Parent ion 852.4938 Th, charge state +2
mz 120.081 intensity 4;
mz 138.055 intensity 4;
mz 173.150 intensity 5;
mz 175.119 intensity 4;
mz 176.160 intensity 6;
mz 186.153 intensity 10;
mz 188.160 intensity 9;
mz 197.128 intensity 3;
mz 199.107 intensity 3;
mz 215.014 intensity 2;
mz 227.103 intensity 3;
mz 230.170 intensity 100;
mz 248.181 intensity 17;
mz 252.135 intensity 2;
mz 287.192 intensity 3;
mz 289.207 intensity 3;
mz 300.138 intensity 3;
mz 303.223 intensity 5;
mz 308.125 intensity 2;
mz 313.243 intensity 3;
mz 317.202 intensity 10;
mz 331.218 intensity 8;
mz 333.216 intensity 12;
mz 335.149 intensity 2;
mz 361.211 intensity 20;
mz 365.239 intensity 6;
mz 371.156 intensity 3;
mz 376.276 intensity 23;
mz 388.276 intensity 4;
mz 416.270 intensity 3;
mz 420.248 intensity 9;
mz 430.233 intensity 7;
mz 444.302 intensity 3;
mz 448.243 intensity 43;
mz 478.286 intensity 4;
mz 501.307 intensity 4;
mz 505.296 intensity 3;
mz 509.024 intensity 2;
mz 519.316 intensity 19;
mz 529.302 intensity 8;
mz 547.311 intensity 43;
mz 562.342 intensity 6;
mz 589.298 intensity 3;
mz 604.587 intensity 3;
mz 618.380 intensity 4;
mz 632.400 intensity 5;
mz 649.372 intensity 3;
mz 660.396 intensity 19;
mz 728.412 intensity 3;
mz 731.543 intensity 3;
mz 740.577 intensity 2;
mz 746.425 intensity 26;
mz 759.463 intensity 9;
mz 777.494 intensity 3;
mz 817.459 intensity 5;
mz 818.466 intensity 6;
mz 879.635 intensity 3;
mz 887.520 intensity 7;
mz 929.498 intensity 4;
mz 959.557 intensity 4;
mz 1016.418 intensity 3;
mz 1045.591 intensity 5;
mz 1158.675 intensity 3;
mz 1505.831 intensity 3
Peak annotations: y1 at 376.276 | y3 at 562.342 | y4 at 649.372 | y5 at 746.425 | y6 at 817.459 | b1 at 361.211 | b2 at 448.243 | b3 at 547.311 | b4 at 660.396 | b5 at 759.463 | b6 at 887.520 | y5-H2O at 728.412 | b2-H2O at 430.233 | b3-H2O at 529.302 | a1 at 333.216 | a2 at 420.248 | a3 at 519.316 | a4 at 632.400 | internal PSGE at 371.156 | intact tag at 230.170
Suggested sequence: (+229.16)-MSVIVQAPSGEK(+229.16) (prob. 0.99)
Modified residues: a TMT 6/10/11-plex tag on the N-terminus and a TMT 6/10/11-plex tag on K12 | Elemental formula: C69[13C]8H132N16[15N]2O22S | Mass error: +2.2 ppm | Matched intensity: 66% | Cleavages seen: 10 of 11 | Neutral mass: 1702.973 Da | Order not shown by the fragments: G10-E11

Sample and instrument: The origin of the sample is Rattus norvegicus. Sample conditions: material: whole brain. Proteins were cut into peptides with trypsin. Recorded with HCD fragmentation (instrument: Orbitrap Fusion).